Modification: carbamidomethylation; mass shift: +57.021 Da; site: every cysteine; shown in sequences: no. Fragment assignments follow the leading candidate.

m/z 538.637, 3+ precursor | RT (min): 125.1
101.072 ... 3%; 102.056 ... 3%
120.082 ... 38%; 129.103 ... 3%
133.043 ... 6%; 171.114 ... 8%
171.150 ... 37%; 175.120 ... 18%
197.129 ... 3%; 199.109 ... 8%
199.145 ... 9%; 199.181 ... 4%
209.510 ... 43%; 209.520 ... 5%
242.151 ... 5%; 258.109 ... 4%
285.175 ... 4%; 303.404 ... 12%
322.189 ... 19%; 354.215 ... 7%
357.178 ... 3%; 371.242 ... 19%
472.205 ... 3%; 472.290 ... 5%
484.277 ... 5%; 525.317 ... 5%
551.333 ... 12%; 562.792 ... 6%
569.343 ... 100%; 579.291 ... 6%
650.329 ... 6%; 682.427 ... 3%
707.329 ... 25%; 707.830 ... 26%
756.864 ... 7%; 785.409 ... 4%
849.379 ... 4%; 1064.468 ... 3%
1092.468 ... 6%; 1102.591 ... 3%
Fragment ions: 101.072 is immonium Q, 102.056 is immonium E, 120.082 is immonium F, 171.114 is int PT-CO, 175.120 is y1, 197.129 is int PV, 199.109 is int PT, 199.181 is a2, 242.151 is int LQ, 258.109 is int QE, 285.175 is y5^2, 354.215 is y3-NH3, 357.178 is int QEV, 371.242 is y3, 472.205 is int QEVD, 472.290 is y4, 484.277 is b4, 551.333 is y5-H2O, 569.343 is y5, 682.427 is y6, 785.409 is b7
ID: LLQEVDSFIPTPVR
Probability correct: 0.99
PTMs: none | Elemental formula: C74H120N18O22 | Monoisotopic mass: 1612.8825 Da | Intensity explained: 53% | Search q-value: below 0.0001 | Precursor neutral mass: 1612.889 Da | Order not fixed by the main ion series: L1-E4, V5-S7, P12-V13

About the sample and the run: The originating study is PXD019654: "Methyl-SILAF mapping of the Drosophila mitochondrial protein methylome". This sample is of Drosophila melanogaster origin. The proteins had been digested by trypsin. For these spectra the fragmentation method was HCD.